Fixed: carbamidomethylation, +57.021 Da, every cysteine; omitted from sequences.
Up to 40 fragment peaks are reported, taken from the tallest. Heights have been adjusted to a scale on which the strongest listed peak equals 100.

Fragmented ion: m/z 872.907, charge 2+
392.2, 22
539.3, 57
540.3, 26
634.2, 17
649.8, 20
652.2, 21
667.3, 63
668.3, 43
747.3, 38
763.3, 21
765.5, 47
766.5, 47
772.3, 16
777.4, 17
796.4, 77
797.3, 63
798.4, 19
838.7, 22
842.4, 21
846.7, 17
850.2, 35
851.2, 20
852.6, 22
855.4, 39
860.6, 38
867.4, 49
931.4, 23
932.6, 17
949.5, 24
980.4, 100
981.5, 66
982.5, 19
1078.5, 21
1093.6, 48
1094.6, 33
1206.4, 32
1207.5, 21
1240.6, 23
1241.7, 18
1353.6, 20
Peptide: TDAGCFLLAEQFGCR (prob. 0.99)
Intensity explained: 57%
Assigned peaks: [(392.2, "y(3)"), (539.3, "y(4)"), (540.3, "y(4) isotope"), (634.2, "b(6)-H2O"), (652.2, "b(6)"), (667.3, "y(5)"), (747.3, "b(7)-H2O"), (796.4, "y(6)"), (867.4, "y(7)"), (931.4, "b(9)-H2O"), (932.6, "b(9)-H2O isotope"), (949.5, "b(9)"), (980.4, "y(8)"), (981.5, "y(8) isotope"), (1078.5, "b(10)"), (1093.6, "y(9)"), (1094.6, "y(9) isotope"), (1240.6, "y(10)"), (1241.7, "y(10) isotope"), (1353.6, "b(12)")]

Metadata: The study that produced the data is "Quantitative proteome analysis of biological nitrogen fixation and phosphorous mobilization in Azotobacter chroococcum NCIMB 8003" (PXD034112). Conditions of this sample: organism: Azotobacter chroococcum; strain: NCIMB 8003; material: cells. Proteins were subjected to digestion with trypsin. Recorded with CID fragmentation (instrument: Orbitrap Fusion). The fragment scans are low resolution (about ±0.5 m/z).